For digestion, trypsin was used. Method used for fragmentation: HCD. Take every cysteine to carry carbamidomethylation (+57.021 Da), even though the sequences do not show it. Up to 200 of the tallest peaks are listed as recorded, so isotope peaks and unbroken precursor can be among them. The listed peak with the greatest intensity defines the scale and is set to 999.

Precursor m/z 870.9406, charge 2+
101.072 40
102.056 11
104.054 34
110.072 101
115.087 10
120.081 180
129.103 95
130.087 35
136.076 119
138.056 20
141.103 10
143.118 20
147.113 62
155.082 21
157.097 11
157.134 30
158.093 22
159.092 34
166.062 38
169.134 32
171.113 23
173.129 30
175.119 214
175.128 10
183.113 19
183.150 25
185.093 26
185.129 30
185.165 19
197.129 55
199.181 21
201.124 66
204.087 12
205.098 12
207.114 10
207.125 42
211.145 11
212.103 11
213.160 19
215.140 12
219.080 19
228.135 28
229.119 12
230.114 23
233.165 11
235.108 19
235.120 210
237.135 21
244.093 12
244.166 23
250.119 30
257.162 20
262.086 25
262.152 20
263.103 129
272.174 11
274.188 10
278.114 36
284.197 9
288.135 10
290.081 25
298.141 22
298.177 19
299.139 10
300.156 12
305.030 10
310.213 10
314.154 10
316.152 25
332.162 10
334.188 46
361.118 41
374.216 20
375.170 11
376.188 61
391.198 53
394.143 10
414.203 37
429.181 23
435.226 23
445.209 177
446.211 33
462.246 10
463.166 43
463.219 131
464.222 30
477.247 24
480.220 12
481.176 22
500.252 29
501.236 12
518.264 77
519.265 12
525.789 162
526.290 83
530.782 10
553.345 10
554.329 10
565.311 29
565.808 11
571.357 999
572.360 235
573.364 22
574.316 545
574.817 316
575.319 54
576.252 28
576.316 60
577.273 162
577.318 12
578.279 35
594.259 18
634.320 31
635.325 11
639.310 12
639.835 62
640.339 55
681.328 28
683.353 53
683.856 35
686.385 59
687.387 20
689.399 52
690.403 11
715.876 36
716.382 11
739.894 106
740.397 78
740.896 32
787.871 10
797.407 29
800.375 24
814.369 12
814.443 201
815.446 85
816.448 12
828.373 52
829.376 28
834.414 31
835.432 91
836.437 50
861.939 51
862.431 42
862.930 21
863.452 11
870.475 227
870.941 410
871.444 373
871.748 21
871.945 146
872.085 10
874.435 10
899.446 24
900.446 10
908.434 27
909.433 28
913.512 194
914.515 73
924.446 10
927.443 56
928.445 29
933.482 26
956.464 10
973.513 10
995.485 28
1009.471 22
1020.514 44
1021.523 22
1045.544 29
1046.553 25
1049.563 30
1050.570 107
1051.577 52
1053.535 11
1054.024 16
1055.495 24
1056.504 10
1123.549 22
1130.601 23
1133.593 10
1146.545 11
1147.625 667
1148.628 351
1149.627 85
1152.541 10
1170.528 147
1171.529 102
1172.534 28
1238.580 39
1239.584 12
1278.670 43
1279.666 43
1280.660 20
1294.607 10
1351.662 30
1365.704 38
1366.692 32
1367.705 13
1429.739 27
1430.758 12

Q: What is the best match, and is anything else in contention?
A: FDLSMPHVQDPSLVR (prob. 99%)

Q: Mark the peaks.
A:
101.072,immonium Q
104.054,immonium M
110.072,immonium H
120.081,immonium F
157.097,PS-CO internal
158.093,y1-NH3+
173.129,LS-CO internal
175.119,y1+
183.113,LS-H2O internal
185.093,PS internal
185.165,LV-CO internal
201.124,LS internal
207.125,PH-CO internal
213.160,LV internal
219.080,SM internal
228.135,VQ internal
229.119,DL internal
235.108,a2+
235.120,PH internal
237.135,HV internal
244.093,QD internal
257.162,y2-NH3+
263.103,b2+
274.188,y2+
298.141,DLS-H2O internal
298.177,PSL internal
314.154,LSM-H2O internal
316.152,DLS internal
332.162,LSM internal
334.188,PHV internal
376.188,b3+
435.226,a4+
445.209,b4-H2O+
446.211,b4-H2O+ M+1
462.246,PHVQ internal
463.219,b4+
464.222,b4+ M+1
480.220,HVQD internal
525.789,y9++
526.290,y9++ M+1
553.345,y5-H2O+
554.329,y5-NH3+
565.311,y10-H2O++
565.808,y10-H2O++ M+1
571.357,y5+
572.360,y5+ M+1
573.364,y5+ M+2
574.316,y10++
574.817,y10++ M+1
575.319,y10++ M+2
576.252,b5-H2O+
577.273,PHVQD internal
578.279,PHVQD internal M+1
594.259,b5+
639.835,y11++
640.339,y11++ M+1
683.353,y12++
683.856,y12++ M+1
686.385,y6+
687.387,y6+ M+1
739.894,y13++
740.397,y13++ M+1
740.896,y13++ M+2
797.407,y14++
800.375,a7+
814.443,y7+
815.446,y7+ M+1
816.448,y7+ M+2
828.373,b7+
829.376,b7+ M+1
861.939,prec-H2O++
870.941,prec++
871.444,prec++ M+1
871.945,prec++ M+2
899.446,a8+
900.446,a8+ M+1
909.433,b8-H2O+
913.512,y8+
914.515,y8+ M+1
927.443,b8+
928.445,b8+ M+1
1050.570,y9+
1051.577,y9+ M+1
1055.495,b9+
1056.504,b9+ M+1
1130.601,y10-NH3+
1147.625,y10+
1148.628,y10+ M+1
1149.627,y10+ M+2
1170.528,b10+
1171.529,b10+ M+1
1172.534,b10+ M+2
1278.670,y11+
1279.666,y11+ M+1
1280.660,y11+ M+2
1365.704,y12+

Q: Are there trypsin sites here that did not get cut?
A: No missed sites.

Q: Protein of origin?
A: Receptor-type tyrosine-protein phosphatase F (PTPRF, P10586), residues 1116 to 1130.

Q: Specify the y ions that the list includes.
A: y1, y2, y5, y6, y7, y8, y9, y10, y11, y12, y13 and y14.